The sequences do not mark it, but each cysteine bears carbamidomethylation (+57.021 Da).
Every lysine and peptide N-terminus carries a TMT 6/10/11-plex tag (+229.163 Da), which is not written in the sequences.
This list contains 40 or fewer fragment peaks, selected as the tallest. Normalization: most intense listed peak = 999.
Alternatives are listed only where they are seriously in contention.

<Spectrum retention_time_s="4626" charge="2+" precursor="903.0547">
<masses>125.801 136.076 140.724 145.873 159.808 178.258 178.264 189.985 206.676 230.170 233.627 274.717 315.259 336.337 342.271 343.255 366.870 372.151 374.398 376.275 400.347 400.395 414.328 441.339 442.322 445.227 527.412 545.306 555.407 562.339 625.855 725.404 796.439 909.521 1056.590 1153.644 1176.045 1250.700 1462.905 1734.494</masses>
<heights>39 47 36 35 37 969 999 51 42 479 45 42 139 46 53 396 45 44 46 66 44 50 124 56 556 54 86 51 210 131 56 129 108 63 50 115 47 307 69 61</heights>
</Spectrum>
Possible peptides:
1) IVIPPFLAYGEK - almost certain, 99%
PTMs: only the fixed ones; Molecular formula: C83[13C]8H143N15[15N]2O20; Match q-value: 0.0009; Residues the ladder does not order: G10-E11
Interpreted peaks: b2 442.322, tag ion 230.170, b1 343.255, y9 1250.700, b3 555.407, a1 315.259, y3 562.339, y4 725.404, a2 414.328, y8 1153.644, y5 796.439, a3 527.412, y1 376.275, y6 909.521, y9++ 625.855, y7 1056.590, Y immonium 136.076

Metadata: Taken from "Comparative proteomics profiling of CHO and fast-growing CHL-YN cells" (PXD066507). In terms of species, the sample is from Cricetulus griseus. Conditions of this sample: tmt channels: CHO-K1-IgG cells, CHL-YN-IgG cells, lung tissue (triplicates); fraction: 23. Protein digestion was performed with trypsin. Mass spectrometer Orbitrap Fusion Lumos, fragmentation HCD.